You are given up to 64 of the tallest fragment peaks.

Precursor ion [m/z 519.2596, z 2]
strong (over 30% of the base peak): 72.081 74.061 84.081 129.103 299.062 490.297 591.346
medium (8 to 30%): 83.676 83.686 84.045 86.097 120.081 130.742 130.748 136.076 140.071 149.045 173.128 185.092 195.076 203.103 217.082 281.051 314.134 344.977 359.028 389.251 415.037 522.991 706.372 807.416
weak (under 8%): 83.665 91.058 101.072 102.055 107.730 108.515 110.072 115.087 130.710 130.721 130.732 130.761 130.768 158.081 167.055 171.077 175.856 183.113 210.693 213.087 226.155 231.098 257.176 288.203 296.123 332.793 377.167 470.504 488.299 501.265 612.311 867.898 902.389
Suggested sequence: ETTDTTTRL
Match probability: 0.99
PTMs: none; Monoisotopic mass: 1036.5037 Da; Matched intensity: 32%; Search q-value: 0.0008; Source protein: Exportin-7 (XPO7, Q9UIA9); Precursor neutral mass: 1036.505 Da; Stretches of unproven order: E1-T2, R8-L9
Annotation:
  288.20 y2+
  389.25 y3+
  490.30 y4+
  591.35 y5+
  706.37 y6+
  807.42 y7+
  231.10 b2+
  213.09 b2-H2O+
  314.13 b3-H2O+
  102.06 a1+
  203.10 a2+
  74.06 imm. T
  84.05 imm. E-H2O
  86.10 imm. L/I

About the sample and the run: The sample was prepared from Homo sapiens. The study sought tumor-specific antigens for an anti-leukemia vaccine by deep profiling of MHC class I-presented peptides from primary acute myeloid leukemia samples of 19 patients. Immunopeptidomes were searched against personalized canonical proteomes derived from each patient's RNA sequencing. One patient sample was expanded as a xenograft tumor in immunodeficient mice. The sample: material: leukemic blasts; clinical group: acute myeloid leukemia; extract: MHC class I peptides. Enzyme: none (no digestion step). The peptides were measured on Q Exactive HF.